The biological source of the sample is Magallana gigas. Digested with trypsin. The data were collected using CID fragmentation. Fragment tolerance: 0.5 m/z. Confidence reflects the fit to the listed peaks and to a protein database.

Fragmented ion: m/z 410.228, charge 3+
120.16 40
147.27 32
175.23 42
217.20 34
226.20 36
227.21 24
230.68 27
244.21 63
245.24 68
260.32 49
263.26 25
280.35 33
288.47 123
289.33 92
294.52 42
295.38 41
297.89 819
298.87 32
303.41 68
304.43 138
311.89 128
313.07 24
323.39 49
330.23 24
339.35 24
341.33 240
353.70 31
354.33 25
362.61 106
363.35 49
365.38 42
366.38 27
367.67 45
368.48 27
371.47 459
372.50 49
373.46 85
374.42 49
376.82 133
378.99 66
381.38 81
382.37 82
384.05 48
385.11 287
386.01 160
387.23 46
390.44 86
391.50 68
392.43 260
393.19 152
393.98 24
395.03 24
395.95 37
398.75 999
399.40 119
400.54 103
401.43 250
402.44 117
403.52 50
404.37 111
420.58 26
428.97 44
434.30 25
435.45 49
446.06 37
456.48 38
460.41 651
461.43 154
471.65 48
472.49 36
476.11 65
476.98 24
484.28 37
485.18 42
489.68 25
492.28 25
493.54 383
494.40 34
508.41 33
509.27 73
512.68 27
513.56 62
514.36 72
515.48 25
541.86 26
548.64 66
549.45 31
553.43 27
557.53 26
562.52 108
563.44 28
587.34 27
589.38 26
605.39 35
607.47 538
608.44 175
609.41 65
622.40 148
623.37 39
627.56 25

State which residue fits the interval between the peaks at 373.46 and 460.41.
Observed 86.95, residue mass 87.03, matched to serine (S).

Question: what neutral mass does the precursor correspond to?
Taking the proton mass 1.00728 off the m/z and then multiplying by 3 gives 1227.662 Da.

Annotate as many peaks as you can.
147.27 [y1 +K], 260.32 [y2 +I], 373.46 [y3 +I], 460.41 [y4 +S], 607.47 [y5 +F], 304.43 [y5^2+], 493.54 [y8^2+ +HQI], 244.21 [b2 +DQ], 381.38 [b3 +H], 509.27 [b4 +Q], 622.40 [b5 +I], 311.89 [b5^2+], 385.11 [b6^2+ +F], 404.37 [prec-H2O^3+], 120.16 [immonium F], 461.43 [y4 13C], 608.44 [y5 13C], 623.37 [b5 13C]

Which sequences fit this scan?
DQHQIFSIIK [very high]

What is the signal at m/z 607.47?
m/z 607.47 is due to y5, that is, the last 5 residues (FSIIK), charge 1+.

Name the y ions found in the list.
y1, y2, y3, y4, y5 and y8.

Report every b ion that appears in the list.
b2, b3, b4, b5 and b6.

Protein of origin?
Decaprenyl-diphosphate synthase subunit 2 (A0A8W8J4Z1), residues 326 to 335 (not unique: other genes encoding it, 1).